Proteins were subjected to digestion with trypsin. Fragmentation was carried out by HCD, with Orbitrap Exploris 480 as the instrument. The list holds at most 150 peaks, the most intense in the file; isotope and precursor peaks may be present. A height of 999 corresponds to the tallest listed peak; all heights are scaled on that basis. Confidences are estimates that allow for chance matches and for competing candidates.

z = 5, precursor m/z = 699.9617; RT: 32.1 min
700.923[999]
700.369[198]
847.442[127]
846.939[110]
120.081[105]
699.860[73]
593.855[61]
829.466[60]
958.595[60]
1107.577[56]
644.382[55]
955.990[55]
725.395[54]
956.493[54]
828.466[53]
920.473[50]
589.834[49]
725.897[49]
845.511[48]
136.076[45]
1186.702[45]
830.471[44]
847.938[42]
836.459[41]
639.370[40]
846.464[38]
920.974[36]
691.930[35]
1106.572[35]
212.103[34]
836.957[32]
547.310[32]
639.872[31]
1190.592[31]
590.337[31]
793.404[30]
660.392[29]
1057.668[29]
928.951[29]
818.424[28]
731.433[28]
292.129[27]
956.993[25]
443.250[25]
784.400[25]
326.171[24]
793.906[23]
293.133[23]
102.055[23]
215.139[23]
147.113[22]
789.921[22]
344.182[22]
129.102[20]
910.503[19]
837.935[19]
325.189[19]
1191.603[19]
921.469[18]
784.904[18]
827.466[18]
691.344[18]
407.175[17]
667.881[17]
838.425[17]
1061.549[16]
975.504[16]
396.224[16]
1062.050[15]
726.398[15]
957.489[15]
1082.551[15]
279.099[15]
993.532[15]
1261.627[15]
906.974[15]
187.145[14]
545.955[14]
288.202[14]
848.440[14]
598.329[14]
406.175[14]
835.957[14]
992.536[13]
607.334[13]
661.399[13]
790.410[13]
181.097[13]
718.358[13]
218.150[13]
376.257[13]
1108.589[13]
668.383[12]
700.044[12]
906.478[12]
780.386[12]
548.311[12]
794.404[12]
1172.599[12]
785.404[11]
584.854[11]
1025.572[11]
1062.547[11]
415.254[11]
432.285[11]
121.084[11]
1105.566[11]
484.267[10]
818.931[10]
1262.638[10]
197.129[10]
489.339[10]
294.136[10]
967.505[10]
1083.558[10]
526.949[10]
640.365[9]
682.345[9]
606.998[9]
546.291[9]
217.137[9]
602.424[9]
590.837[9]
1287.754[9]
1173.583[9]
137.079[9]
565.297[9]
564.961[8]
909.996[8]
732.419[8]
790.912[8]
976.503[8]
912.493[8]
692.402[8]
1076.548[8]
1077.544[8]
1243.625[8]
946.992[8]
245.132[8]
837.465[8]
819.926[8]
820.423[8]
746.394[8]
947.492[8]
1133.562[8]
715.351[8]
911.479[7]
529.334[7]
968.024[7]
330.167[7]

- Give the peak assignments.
  imm E at 102.06 | imm F at 120.08 | imm F isotope at 121.08 | y1-H2O at 129.10 | y1 at 147.11 | y2 at 218.15 | int(PNL) at 325.19 | int(LDT) at 330.17 | int(APNL) at 396.22 | y4-NH3 at 415.25 | y4 at 432.29 | b15^3+ at 526.95 | b16^3+ at 545.96 | b16^3+ isotope at 546.29 | y5 at 547.31 | y5 isotope at 548.31 | b17^3+ at 564.96 | b17^3+ isotope at 565.30 | b11^2+ at 589.83 | b11^2+ isotope at 590.34 | b11^2+ 2nd isotope at 590.84 | b12^2+ at 639.37 | b12^2+ isotope at 639.87 | y6 at 660.39 | y6 isotope at 661.40 | b13^2+ at 667.88 | b13^2+ isotope at 668.38 | b14^2+ at 725.40 | b14^2+ isotope at 725.90 | b14^2+ 2nd isotope at 726.40 | y7 at 731.43 | b6-NH3 at 732.42 | y16-H2O^2+ at 784.40 | y16-H2O^2+ isotope at 784.90 | y16-H2O^2+ 2nd isotope at 785.40 | b15^2+ at 789.92 | y16^2+ at 793.40 | y16^2+ isotope at 793.91 | y16^2+ 2nd isotope at 794.40 | b16^2+ at 818.42 | b16^2+ isotope at 818.93 | b17-H2O^2+ at 837.94 | b17-NH3^2+ at 838.43 | y8 at 846.46 | b17^2+ at 846.94 | b17^2+ isotope at 847.44 | b17^2+ 2nd isotope at 847.94 | b17^2+ 3rd isotope at 848.44 | b18-H2O^2+ at 911.48 | b18^2+ at 920.47 | b18^2+ isotope at 920.97 | b18^2+ 2nd isotope at 921.47 | b19-H2O^2+ at 946.99 | b19-H2O^2+ isotope at 947.49 | b19^2+ at 955.99 | b19^2+ isotope at 956.49 | b19^2+ 2nd isotope at 956.99 | b19^2+ 3rd isotope at 957.49 | y9 at 975.50 | y9 isotope at 976.50 | b21^2+ at 1061.55 | b21^2+ isotope at 1062.05 | b21^2+ 2nd isotope at 1062.55 | y10 at 1076.55 | y10 isotope at 1077.54 | y11 at 1133.56 | y12-H2O at 1172.60 | y12-NH3 at 1173.58 | y12 at 1190.59 | y12 isotope at 1191.60 | y13-H2O at 1243.63 | y13 at 1261.63 | y13 isotope at 1262.64

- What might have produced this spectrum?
  KVLHDRGLSTAVGDEGGFAPNLAGGTEDALDTIAK (secure, 99%)
Apparently also in the isolation window: LTEVINELLTKK [z=2] - b2 at 215.14 | b3 at 344.18 | y3 at 376.26 | b4 at 443.25 | y4 at 489.34 | y5 at 602.42 | y7 at 845.51 | y8 at 958.60 | y9 at 1057.67 | y10 at 1186.70 | y11 at 1287.75